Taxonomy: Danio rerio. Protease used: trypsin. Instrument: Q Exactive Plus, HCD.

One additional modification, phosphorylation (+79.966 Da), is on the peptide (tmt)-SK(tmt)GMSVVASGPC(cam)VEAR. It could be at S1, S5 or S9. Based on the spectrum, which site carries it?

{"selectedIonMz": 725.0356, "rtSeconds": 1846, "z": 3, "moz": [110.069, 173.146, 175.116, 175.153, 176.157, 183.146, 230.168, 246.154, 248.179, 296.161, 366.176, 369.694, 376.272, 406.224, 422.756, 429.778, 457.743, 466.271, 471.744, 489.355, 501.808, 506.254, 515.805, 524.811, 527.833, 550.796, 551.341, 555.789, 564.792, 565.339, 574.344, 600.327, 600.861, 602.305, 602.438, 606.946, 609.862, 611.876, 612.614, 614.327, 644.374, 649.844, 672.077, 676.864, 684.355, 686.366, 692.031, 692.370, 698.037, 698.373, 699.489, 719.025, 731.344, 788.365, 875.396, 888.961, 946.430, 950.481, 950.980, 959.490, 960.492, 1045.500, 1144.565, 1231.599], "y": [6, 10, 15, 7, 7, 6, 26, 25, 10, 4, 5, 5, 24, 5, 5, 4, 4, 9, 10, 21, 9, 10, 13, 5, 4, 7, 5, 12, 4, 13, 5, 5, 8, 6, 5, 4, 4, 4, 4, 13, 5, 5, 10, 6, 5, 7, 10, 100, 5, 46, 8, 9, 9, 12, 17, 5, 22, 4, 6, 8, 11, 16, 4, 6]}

Checked against b4^2+ at 471.744, y15^2+ at 888.961 and y12 at 1231.599: S1 fits, no fit for S5. A modification at S1 accounts for y8 at 875.396, y9 at 946.430 and y10 at 1045.500, whereas one at S9 does not. (tmt)-S(ph)K(tmt)GMSVVASGPC(cam)VEAR, modified at S1.

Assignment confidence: confident
Peak identities: y1 175.116, y2 246.154, y6 731.344, y6^2+ 366.176, y7 788.365, y8 875.396, y9 946.430, y10 1045.500, y11 1144.565, y12 1231.599, y15^2+ 888.961, b3^2+ 406.224, b4^2+ 471.744, b6^2+ 564.792, b7^2+ 614.327, b8^2+ 649.844, b4-H3PO4^2+ 422.756, b5-H3PO4^2+ 466.271, b5-H2O^2+ 506.254, b6-H3PO4^2+ 515.805, b6-H2O^2+ 555.789, b7-H3PO4^2+ 565.339, b8-H3PO4^2+ 600.861, b9-H3PO4^2+ 644.374, b9-H2O^2+ 684.355, p-H3PO4^3+ 692.370, p-H2O^3+ 719.025, cleaved tag 230.168